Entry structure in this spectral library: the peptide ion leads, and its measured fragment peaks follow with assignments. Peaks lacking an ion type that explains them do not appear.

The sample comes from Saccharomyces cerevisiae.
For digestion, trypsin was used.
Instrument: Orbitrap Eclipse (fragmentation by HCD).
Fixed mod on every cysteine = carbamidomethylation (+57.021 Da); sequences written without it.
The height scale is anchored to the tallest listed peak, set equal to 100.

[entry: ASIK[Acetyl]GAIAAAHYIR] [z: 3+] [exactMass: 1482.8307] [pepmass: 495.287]
# Mass  RelativeIntensity  assignment
126.092  52  immonium K(ac)-NH3
159.077  9  b2
175.119  27  y1
228.135  14  internal K[Acetyl]G
242.151  41  internal GAI
254.151  10  b3-H2O
284.198  10  internal IK[Acetyl]
294.667  10  y4^2
299.172  48  internal K[Acetyl]GA
365.705  11  y6^2
401.223  19  y7^2
412.257  11  internal IK[Acetyl]GA
451.268  24  y3
457.766  17  y8^2
493.284  9  y9^2
521.795  46  y10^2
588.327  32  y4
606.848  35  y11^2
659.364  40  y5
730.401  59  y6
801.438  100  y7
914.522  28  y8
985.560  14  y9
1042.582  34  y10
$$$$
Estimated confidence: 99%